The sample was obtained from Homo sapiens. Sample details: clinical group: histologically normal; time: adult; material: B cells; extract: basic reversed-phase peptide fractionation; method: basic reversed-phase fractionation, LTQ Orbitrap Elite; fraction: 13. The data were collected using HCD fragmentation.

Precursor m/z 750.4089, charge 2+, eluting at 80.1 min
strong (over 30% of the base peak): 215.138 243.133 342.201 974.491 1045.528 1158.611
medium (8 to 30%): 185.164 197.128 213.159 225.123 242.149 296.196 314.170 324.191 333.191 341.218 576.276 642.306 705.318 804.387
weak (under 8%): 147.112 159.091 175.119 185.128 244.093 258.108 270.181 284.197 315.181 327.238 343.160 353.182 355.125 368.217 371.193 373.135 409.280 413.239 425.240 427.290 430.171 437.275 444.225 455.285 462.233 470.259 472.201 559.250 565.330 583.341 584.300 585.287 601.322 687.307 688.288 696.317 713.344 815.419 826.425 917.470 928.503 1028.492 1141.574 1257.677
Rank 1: ELVIAGIVENEWK 0.99
Mods: none; Chemical formula: C69H110N16O21; Bond coverage: 11 of 12; From protein: B-lymphocyte antigen CD20 (MS4A1, P11836); Location: 205-217; Residues the ladder does not order: E1-L2
Ions assigned: [(243.133, "b2"), (215.138, "a2"), (1045.528, "y9"), (342.201, "b3"), (974.491, "y8"), (1158.611, "y10"), (804.387, "y6"), (576.276, "y4"), (705.318, "y5"), (333.191, "y2"), (225.123, "b2-H2O"), (324.191, "b3-H2O"), (185.164, "internal LV-CO"), (213.159, "internal LV"), (242.149, "internal IAG"), (341.218, "internal VIAG"), (444.225, "y3-H2O"), (917.470, "y7"), (244.093, "internal EN"), (462.233, "y3"), (185.128, "internal IA"), (472.201, "internal VENE"), (437.275, "b4-H2O"), (373.135, "internal ENE"), (1257.677, "y11"), (159.091, "imm(W)"), (688.288, "y5-NH3"), (343.160, "internal VEN"), (559.250, "y4-NH3"), (270.181, "internal GIV"), (687.307, "y5-H2O"), (147.112, "y1"), (284.197, "internal VIA"), (427.290, "a4"), (315.181, "y2-H2O"), (430.171, "internal NEW"), (355.125, "internal ENE-H2O"), (455.285, "b4"), (565.330, "b6-H2O"), (583.341, "b6"), (1028.492, "y9-NH3")]